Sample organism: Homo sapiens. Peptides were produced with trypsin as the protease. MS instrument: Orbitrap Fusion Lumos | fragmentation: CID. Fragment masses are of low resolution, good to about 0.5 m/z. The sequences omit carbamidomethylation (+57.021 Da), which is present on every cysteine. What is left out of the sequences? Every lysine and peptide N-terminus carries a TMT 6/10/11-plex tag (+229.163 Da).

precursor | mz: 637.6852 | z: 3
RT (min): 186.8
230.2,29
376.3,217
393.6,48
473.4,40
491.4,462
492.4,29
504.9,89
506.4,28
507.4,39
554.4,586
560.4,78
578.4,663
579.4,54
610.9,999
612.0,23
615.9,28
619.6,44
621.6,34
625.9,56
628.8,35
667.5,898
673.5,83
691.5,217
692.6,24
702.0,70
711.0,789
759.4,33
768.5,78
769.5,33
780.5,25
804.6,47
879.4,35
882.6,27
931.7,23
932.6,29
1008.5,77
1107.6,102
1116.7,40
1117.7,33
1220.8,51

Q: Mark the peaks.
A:
610.9: b8^2
667.5: b9^2
711.0: b10^2
578.4: y3
554.4: b7^2
491.4: y2
376.3: y1
691.5: y4
1107.6: b7
504.9: b6^2
673.5: y4-H2O
560.4: y3-H2O
1008.5: b6
702.0: b10-H2O^2
579.4: y3+i
1220.8: b8
804.6: y5
473.4: y2-H2O
879.4: b5
759.4: b11-H2O^2
492.4: y2+i
780.5: b4
692.6: y4+i

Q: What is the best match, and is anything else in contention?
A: EYEEVEVLLSDK
ID confidence: 0.99
Could also be: none